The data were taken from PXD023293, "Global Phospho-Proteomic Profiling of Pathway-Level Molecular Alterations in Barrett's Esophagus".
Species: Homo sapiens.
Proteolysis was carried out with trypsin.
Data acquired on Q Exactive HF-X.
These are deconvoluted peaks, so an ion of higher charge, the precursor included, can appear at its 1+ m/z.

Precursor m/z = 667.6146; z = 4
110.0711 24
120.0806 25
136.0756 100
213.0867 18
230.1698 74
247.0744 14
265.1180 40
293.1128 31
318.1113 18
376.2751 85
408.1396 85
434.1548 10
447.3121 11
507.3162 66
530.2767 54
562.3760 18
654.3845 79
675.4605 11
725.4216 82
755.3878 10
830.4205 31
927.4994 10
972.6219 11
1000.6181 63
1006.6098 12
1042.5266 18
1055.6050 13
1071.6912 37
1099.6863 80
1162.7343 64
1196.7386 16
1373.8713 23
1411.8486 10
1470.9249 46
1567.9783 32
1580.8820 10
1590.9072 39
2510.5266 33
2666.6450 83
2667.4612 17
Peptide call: [+229.1629]-GGADVSGGVSAPDISLGEGHLSVK[+229.1629]
Est. probability: 90%
PTMs: a TMT 6/10/11-plex tag on the N-terminus and a TMT 6/10/11-plex tag on K24
Mass error: +0.4 ppm
Intensity explained: 22%
Backbone bonds with an ion: 7 of 23
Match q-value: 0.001
Protein match: Neuroblast differentiation-associated protein AHNAK (AHNAK, Q09666)
Residues: 5568-5591
Species: Homo sapiens
Measured neutral mass: 2666.429 Da
Residues whose order the peaks leave open: G1-D4, V5-G8, V9-A11, P12-L16, G17-H20, S22-V23
Labelled peaks:
- imm. H, 110.0711
- whole tag, 230.1698
- y1, 376.2751
- b4, 530.2767
- y3, 562.3760
- y4, 675.4605
- b7-H2O, 755.3878
- b8, 830.4205
- y8, 1055.6050
- y13, 1580.8820